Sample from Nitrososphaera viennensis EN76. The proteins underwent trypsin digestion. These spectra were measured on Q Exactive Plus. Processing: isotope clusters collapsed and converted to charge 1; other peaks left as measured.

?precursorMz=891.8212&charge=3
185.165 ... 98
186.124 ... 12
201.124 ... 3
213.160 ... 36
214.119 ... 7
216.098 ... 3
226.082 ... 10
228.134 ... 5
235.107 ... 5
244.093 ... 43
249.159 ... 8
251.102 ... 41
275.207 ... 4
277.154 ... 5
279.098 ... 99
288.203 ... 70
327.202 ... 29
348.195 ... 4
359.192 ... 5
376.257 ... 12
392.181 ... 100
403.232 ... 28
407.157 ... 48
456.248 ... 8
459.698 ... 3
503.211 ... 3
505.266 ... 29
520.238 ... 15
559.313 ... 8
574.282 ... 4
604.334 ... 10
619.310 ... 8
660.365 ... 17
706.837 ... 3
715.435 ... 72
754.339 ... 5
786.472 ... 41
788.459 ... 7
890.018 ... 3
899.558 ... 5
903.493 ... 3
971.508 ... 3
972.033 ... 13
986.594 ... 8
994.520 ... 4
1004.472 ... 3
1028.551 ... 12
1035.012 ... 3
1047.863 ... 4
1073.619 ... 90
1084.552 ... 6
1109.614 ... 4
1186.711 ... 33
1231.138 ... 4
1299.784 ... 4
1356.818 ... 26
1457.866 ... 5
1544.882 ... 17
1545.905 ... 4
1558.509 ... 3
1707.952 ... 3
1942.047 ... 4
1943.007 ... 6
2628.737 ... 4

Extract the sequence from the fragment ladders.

The precursor ion (m/z 891.8212, charge 3+) has a neutral mass of 2672.442 Da.

In the y series, reading runs from the C-terminus and begins at water plus a proton (19.018):
y2 275.207: +256.189 = possibly K + K
y3 376.257: +101.050 = T
y 715.435: +339.178 = an unresolved gap
y 786.472: +71.037 = A
y 899.558: +113.086 = L/I
y 986.594: +87.036 = S
y 1073.619: +87.025 = S
y 1186.711: +113.092 = L/I
y 1299.784: +113.073 = L/I
y 1356.818: +57.034 = G
y 1457.866: +101.048 = T
y 1544.882: +87.016 = S
y 1707.952: +163.070 = Y
y 1942.047: +234.095 = a gap that fits A + Y, or F + S, or H + P (order open)
Delta (MH+ - last y): 731.40 = an unresolved gap

Beginning at a proton (1.007), read the b ions from the N-terminus:
b2 213.160: +212.153 = a gap that fits L/I + V (order open)
b3 327.202: +114.042 = N
b4 456.248: +129.046 = E
b5 619.310: +163.062 = Y

Given the precursor mass, the b ion at 619.310 and the y ion at 1942.047 break bonds that are 113.10 apart: L/I

Combined: [212.153 Da]NEYL[234.095 Da]YSTGLLSSLA[339.178 Da]T[256.189 Da]. These steps give only the mass of each gap. Leu and Ile weigh the same, so both are written L.

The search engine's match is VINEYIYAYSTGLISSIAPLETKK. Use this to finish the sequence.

212.153: VI, 212.152 by calculation
234.095: YA, 234.100 by calculation
339.178: PLE, 339.179 by calculation
256.189: KK, 256.190 by calculation
Its calculated mass is 2672.431 Da, and the precursor gives 2672.442.

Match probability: 99%
Assigned peaks: y2 at 275.21 | y3 at 376.26 | y6 at 715.44 | y7 at 786.47 | y8 at 899.56 | y9 at 986.59 | y10 at 1073.62 | y11 at 1186.71 | y12 at 1299.78 | y13 at 1356.82 | y14 at 1457.87 | y15 at 1544.88 | y16 at 1707.95 | y18 at 1942.05 | y20^2 at 1109.61 | y22^2 at 1231.14 | b2 at 213.16 | b3 at 327.20 | b4 at 456.25 | b5 at 619.31 | a2 at 185.17 | int. IS at 201.12 | int. NE-28 at 216.10 | int. NE-18 at 226.08 | int. IN at 228.13 | int. YA at 235.11 | int. NE at 244.09 | int. YI-28 at 249.16 | int. YS at 251.10 | int. YI at 277.15 | int. ETK at 359.19 | int. NEY at 407.16 | int. INEY at 520.24